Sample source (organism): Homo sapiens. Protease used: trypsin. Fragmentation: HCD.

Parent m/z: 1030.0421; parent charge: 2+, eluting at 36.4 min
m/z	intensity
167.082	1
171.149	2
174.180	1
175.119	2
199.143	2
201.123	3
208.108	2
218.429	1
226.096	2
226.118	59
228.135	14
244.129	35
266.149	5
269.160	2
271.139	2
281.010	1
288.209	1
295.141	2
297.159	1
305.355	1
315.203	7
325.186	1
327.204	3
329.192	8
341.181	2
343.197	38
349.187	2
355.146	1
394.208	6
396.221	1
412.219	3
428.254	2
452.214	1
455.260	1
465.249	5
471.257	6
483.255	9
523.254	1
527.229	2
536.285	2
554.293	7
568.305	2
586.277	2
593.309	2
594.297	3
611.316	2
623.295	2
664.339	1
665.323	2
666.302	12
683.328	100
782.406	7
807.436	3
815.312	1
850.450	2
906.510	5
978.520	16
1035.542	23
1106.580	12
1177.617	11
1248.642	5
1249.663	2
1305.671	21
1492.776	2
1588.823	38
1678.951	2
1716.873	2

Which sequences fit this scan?
[Carbamyl]-TVVQPSVGAAAGPVVPPC[Carbamidomethyl]PGR - near certain

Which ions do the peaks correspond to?
y1 (175.119) | y3 (329.192) | y5 (586.277) | y6 (683.328) | y7 (782.406) | y9 (978.520) | y10 (1035.542) | y11 (1106.580) | y12 (1177.617) | y13 (1248.642) | y14 (1305.671) | y17 (1588.823) | y18 (1716.873) | b2 (244.129) | b3 (343.197) | b4 (471.257) | b5 (568.305) | y6-NH3 (666.302) | b2-H2O (226.118) | b3-H2O (325.186) | a3 (315.203) | int. VV-CO (171.149) | int. VV (199.143) | int. VQ (228.135) | int. GAAA (271.139) | int. VVQ (327.204) | int. PSVG (341.181) | int. PPC[Carbamidomethyl] (355.146) | int. VQPS (412.219) | int. PSVGAA (483.255)

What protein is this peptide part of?
Alpha-2-HS-glycoprotein (AHSG, P02765), residues 341 to 361.

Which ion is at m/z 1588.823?
The ion at m/z 1588.823 is y17, corresponding to the last 17 residues (PSVGAAAGPVVPPCPGR), charge 1+.